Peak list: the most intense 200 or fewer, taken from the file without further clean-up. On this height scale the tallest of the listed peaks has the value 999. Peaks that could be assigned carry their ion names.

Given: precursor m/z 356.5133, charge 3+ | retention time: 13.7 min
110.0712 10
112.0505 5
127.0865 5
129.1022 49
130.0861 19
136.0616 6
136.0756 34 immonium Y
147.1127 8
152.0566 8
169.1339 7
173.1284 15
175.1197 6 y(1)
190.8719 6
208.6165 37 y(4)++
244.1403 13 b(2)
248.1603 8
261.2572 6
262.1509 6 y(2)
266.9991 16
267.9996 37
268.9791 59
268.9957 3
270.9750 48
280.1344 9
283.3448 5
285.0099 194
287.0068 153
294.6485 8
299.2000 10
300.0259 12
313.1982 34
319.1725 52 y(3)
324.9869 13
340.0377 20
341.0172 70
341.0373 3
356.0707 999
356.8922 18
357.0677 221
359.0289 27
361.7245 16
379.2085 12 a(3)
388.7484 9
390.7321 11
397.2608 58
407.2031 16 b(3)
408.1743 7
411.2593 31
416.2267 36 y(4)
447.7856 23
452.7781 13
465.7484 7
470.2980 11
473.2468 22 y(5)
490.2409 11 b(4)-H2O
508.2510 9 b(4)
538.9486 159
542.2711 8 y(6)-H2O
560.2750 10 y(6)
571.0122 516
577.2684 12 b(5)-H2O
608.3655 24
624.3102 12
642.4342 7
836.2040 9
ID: RSYTSGPGSR (good)
Modifications: none
Elemental formula: C43H70N16O16
Share of listed intensity explained: 9%
Taxon: Homo sapiens
Measured neutral mass: 1066.518 Da

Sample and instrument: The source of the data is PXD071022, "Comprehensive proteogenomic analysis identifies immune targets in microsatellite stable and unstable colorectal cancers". Species: Homo sapiens. The peptides were analyzed without enzymatic digestion. Which instrument? Orbitrap Ascend.